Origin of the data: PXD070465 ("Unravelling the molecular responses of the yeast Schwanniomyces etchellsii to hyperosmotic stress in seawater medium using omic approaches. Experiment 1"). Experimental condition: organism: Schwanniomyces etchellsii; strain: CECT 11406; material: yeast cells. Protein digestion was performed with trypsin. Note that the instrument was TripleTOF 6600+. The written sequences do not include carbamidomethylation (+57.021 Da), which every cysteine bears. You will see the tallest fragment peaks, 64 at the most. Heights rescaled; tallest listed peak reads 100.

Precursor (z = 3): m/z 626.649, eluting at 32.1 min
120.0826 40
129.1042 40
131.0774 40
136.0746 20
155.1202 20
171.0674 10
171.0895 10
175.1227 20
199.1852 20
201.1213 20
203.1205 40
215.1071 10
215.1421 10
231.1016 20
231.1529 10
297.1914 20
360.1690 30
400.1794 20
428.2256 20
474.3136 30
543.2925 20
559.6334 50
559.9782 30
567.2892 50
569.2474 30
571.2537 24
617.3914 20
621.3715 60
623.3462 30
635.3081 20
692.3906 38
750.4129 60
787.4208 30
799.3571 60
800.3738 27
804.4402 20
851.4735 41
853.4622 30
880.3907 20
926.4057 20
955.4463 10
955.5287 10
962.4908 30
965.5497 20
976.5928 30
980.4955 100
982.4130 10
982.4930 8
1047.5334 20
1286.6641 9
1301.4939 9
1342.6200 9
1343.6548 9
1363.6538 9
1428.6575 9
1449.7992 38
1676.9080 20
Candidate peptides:
- VMEVDPGAVETEFSLVR (probable)
PTMs: none; Chemical formula: C82H132N20O28S; Explained intensity: 33%; Cleavages seen: 5 of 16; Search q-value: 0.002; Neutral mass: 1876.925 Da; Stretches of unproven order: V1-A8, F13-R17
Annotated peaks:
* 120.0826 = imm(F)
* 203.1205 = a2
* 567.2892 = y10-NH3++
* 621.3715 = y5
* 750.4129 = y6
* 799.3571 = b8
* 851.4735 = y7
* 962.4908 = y8-H2O
* 980.4955 = y8
* 1286.6641 = y12-H2O